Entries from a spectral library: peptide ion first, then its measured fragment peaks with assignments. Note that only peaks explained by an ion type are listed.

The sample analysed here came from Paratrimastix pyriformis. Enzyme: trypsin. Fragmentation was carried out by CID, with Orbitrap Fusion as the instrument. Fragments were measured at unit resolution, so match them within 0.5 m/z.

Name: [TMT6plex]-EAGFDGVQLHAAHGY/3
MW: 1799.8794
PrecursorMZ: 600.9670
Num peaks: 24
239.2 15 y2
376.2 61 y3
430.3 21 b2
447.2 12 y4
453.2 24 b7(2+)
487.2 19 b3
518.2 42 y5
521.6 64 b13(3+)
526.9 100 y10(2+)
573.8 16 b9(2+)
594.9 52 p-H2O(3+)
634.4 18 b4
642.2 24 b10(2+)
655.5 69 y6
713.5 98 b12(2+)
749.3 70 b5
750.3 19 b5 13C
768.4 28 y7
781.8 46 b13(2+)
806.6 85 b6
896.4 21 y8
905.5 23 b7
1033.5 13 b8
1146.7 16 b9
Probability correct: 99%